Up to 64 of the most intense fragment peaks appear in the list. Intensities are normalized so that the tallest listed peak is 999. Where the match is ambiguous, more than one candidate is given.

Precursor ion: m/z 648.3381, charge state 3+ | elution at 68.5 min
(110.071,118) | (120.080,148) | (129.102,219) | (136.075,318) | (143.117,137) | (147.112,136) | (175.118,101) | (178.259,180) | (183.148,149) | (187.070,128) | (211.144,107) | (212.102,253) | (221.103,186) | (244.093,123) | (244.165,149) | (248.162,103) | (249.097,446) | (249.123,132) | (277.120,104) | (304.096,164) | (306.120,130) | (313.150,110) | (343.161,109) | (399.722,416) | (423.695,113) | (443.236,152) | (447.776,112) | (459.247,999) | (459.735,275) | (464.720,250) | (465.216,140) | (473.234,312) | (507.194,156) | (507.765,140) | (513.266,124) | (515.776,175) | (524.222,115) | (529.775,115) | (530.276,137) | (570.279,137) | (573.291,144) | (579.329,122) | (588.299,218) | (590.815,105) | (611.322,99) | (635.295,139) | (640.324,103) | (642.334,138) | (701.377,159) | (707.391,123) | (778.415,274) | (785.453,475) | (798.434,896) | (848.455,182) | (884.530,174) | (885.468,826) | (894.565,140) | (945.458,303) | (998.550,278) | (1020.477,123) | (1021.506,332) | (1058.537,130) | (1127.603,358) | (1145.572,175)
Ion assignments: 147.112 -> y1 +K; 248.162 -> y2 +T; 459.247 -> y4 +PN; 588.299 -> y5 +E; 701.377 -> y6 +I; 798.434 -> y7 +P; 399.722 -> y7++; 885.468 -> y8 +S; 443.236 -> y8++; 998.550 -> y9 +L; 249.097 -> b2 +(pyro)-QH; 306.120 -> b3 +G; 507.194 -> b5 +SN; 635.295 -> b6 +K; 423.695 -> b8++ +PN; 945.458 -> b9 +V; 473.234 -> b9++; 1058.537 -> b10 +L; 529.775 -> b10++; 1145.572 -> b11 +S; 573.291 -> b11++; 129.102 -> y1-H2O; 570.279 -> y5-H2O; 464.720 -> b9-NH3++; 221.103 -> a2; 642.334 -> parent-H2O+++; 183.148 -> internal-PI-CO; 211.144 -> internal-PI; 212.102 -> internal-PN; 313.150 -> internal-PNT; 110.071 -> immonium H; 530.276 -> b10++ 13C
Putative IDs:
1. (pyro)-QHGSNKPNVLSPIEPNTK	99%

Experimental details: Conditions of this sample: organism: Saccharomyces cerevisiae. The protease used was trypsin. Method used for fragmentation: HCD.